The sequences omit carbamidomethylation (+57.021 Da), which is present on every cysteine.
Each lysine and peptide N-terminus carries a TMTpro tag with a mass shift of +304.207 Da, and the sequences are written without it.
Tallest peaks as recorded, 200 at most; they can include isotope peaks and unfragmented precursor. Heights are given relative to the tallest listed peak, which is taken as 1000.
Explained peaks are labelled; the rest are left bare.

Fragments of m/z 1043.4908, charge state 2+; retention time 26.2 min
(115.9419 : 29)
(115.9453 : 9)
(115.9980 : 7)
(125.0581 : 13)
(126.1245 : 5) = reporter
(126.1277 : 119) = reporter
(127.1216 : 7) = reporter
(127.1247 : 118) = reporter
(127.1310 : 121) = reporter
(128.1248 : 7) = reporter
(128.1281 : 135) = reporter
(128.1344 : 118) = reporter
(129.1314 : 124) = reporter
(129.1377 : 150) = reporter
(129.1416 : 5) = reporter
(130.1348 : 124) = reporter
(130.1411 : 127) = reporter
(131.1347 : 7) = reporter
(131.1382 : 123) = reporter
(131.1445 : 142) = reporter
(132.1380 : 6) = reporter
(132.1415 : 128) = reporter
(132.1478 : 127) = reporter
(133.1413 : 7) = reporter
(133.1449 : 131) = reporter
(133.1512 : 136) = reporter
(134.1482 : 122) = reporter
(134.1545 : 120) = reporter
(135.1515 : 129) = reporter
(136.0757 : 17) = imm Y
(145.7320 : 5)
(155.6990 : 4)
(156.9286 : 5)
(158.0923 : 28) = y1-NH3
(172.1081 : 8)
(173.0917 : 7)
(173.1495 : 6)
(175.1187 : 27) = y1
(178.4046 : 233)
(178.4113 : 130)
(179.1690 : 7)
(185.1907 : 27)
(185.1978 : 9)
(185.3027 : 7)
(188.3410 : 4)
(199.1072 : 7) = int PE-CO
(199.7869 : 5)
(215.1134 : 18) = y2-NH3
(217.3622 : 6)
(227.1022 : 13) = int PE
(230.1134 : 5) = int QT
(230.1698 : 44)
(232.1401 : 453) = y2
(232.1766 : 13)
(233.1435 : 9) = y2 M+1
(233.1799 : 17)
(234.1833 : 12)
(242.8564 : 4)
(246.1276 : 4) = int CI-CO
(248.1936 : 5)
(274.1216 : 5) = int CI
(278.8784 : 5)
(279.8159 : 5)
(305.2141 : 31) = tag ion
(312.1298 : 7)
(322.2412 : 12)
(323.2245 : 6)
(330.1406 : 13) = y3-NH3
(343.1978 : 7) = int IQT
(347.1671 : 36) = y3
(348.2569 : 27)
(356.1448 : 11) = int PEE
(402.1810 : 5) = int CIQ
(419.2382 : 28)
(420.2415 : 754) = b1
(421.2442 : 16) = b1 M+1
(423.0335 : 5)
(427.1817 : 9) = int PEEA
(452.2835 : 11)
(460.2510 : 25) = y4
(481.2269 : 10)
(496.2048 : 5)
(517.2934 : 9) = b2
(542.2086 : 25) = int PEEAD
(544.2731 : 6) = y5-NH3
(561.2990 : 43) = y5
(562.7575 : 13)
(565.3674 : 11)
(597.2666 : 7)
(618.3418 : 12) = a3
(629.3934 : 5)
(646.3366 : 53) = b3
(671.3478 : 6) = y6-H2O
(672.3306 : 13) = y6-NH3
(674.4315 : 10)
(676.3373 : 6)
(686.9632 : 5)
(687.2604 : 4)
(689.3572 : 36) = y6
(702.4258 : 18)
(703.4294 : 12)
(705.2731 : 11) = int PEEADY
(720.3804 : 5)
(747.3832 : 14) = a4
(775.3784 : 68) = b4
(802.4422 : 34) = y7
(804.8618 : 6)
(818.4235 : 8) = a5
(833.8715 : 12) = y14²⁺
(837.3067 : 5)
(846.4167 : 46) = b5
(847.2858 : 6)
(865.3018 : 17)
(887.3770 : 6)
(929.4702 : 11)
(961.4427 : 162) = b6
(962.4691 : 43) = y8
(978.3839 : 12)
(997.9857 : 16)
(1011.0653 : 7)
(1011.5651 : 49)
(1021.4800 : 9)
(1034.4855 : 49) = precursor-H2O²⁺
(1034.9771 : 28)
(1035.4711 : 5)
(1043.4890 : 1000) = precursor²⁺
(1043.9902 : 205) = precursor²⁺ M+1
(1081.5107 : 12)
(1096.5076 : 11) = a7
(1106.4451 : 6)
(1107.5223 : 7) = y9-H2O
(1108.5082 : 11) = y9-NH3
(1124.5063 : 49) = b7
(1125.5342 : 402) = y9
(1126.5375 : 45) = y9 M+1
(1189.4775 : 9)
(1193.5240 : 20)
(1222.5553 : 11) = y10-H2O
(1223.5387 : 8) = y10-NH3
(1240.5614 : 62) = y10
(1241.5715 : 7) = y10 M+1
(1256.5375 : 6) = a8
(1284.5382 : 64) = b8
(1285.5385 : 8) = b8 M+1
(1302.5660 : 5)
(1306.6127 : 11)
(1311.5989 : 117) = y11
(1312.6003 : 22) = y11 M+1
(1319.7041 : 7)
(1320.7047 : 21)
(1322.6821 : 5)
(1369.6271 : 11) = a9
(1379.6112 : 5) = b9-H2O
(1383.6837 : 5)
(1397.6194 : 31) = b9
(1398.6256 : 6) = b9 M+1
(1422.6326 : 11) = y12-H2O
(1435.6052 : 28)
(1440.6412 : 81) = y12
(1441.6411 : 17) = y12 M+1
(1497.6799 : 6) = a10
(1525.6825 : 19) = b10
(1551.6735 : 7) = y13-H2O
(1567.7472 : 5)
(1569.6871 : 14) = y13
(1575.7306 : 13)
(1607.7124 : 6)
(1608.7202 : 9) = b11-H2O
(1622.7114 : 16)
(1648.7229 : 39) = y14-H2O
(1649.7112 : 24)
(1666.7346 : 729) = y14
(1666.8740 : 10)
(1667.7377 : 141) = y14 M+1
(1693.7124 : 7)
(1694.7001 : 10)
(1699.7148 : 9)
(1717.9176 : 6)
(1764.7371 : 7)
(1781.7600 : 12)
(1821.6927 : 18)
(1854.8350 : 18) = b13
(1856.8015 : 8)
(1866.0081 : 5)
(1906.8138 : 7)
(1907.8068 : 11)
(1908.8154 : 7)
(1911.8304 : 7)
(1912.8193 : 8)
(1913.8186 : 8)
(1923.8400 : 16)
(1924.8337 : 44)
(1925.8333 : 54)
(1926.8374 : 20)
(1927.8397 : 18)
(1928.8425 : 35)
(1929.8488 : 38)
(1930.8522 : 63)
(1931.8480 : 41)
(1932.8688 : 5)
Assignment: DPEEADYCIQTLDGR
Confidence in the match: 99%
Calculated mass: 2084.9645 Da
Mass error: +1.2 ppm
Bonds covered: 14 of 14
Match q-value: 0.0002
Protein: 17S U2 SnRNP complex component HTATSF1 (HTATSF1, O43719)
Residues: 321-335
Organism: Homo sapiens
Precursor neutral mass: 2084.967 Da
Order not shown by the fragments: none

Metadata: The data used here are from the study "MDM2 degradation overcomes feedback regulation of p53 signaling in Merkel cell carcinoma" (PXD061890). The sample derives from Homo sapiens. The sample was digested using trypsin. Spectra were acquired by HCD fragmentation; the instrument was Orbitrap Fusion Lumos.